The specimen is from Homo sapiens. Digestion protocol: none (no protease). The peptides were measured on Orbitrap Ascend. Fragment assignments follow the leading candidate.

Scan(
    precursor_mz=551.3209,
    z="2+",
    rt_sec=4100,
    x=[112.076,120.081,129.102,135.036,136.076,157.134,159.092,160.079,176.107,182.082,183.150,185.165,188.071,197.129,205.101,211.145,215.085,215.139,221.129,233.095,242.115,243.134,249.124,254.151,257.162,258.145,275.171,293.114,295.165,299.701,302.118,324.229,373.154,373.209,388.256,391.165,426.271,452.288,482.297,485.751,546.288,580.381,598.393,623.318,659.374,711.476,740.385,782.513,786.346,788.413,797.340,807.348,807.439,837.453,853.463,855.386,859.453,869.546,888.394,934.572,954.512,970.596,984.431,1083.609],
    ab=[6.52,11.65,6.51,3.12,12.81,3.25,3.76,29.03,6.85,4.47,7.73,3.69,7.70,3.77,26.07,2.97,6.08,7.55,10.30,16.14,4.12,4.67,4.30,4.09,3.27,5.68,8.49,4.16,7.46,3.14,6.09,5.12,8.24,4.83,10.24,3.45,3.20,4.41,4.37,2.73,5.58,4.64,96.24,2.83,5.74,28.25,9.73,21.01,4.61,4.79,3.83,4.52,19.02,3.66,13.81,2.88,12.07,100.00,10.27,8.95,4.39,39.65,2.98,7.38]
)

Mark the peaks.
y8 at 869.55 | y5 at 598.39 | y9 at 970.60 | y6 at 711.48 | a2 at 205.10 | y7 at 782.51 | b2 at 233.10 | y3 at 388.26 | y2 at 275.17 | b4-H2O at 373.15 | int LP-CO at 183.15 | y1-H2O at 129.10 | b3-H2O at 302.12 | b2-H2O at 215.09 | y2-NH3 at 258.15 | int LPI at 324.23 | int TSAL at 373.21 | int PIIQ at 452.29 | b4 at 391.17 | y2-H2O at 257.16 | y8-H2O^2 at 426.27 | y5^2 at 299.70 | int LP at 211.15

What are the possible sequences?
1. MTSALPIIQK, probability 0.99

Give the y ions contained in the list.
y2, y3, y5, y6, y7, y8 and y9.